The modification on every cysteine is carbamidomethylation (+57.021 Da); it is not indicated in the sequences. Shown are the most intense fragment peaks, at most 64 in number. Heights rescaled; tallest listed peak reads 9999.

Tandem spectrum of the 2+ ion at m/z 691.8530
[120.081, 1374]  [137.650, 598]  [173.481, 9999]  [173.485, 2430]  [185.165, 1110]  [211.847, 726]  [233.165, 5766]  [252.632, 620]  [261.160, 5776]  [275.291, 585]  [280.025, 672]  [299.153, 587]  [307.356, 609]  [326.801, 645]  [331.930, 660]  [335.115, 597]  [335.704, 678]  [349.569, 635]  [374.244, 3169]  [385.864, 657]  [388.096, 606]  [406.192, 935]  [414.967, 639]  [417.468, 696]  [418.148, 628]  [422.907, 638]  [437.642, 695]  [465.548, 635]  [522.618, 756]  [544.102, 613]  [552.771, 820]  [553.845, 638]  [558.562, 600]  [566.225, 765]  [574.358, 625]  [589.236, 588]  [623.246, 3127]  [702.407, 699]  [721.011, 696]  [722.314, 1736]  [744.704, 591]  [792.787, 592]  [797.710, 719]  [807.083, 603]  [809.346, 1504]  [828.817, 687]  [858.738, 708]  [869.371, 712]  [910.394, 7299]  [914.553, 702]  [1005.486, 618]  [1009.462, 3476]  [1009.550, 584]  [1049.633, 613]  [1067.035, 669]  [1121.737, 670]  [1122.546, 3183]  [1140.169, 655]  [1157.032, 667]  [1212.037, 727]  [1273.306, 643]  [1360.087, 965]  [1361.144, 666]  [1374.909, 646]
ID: FILVTSVGCGDSK
Probability correct: 0.99
Mods: only the fixed ones; Elemental formula: C60H99N15O20S; Theoretical neutral mass: 1381.6912 Da; Error: +0.2 ppm; Matched intensity: 47%; Cleavages seen: 8 of 12; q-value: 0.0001; Taxon: Chlamydomonas reinhardtii; Neutral mass: 1381.691 Da
Peak annotations: 120.08 is immonium F | 233.17 is a2 | 261.16 is b2 | 374.24 is b3 | 406.19 is y4 | 552.77 is y11-H2O++ | 566.23 is y5 | 574.36 is b5 | 623.25 is y6 | 722.31 is y7 | 809.35 is y8 | 910.39 is y9 | 1009.46 is y10 | 1122.55 is y11

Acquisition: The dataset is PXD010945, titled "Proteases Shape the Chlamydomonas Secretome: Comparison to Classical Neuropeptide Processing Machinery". The material is from Chlamydomonas reinhardtii. Sample conditions: material: soluble secretome of mating gametes; extract: SDS-PAGE gel slice, tryptic digest. Proteins were subjected to digestion with trypsin. The instrument in this experiment was Orbitrap Fusion; ions were fragmented by HCD.